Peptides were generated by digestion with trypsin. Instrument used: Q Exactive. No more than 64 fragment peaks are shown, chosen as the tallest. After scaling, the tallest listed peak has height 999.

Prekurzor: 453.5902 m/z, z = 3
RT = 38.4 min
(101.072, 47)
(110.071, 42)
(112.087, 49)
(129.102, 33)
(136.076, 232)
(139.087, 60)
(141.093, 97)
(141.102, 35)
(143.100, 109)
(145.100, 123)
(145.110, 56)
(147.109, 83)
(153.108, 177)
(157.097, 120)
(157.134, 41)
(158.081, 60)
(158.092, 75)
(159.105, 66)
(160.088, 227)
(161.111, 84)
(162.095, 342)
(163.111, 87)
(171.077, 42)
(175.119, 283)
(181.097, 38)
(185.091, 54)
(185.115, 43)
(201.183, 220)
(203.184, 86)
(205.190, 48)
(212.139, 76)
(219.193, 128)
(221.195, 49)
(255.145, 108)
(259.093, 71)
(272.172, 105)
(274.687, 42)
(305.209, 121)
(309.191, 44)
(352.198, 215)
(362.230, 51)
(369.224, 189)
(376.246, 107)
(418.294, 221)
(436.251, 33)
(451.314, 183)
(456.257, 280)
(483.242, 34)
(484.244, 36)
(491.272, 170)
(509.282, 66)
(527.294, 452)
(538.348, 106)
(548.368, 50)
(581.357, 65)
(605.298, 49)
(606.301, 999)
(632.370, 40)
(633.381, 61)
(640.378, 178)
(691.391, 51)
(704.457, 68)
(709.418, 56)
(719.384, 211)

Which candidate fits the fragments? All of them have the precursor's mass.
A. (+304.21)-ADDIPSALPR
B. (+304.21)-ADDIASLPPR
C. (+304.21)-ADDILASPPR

C fits best. b and y ions with a match: 7 for A, 9 for B and 11 for C.

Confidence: high
Ions assigned:
175.119  y1+ +R
272.172  y2+ +P
369.224  y3+ +P
185.115  y3++
456.257  y4+ +S
527.294  y5+ +A
640.378  y6+ +L
376.246  b1+ +(+304.21)-A
491.272  b2+ +D
606.301  b3+ +D
719.384  b4+ +I
158.092  y1-NH3+
255.145  y2-NH3+
352.198  y3-NH3+
509.282  y5-H2O+
691.391  a4+
157.097  internal SP-CO
185.091  internal SP
112.087  imm. R-NH3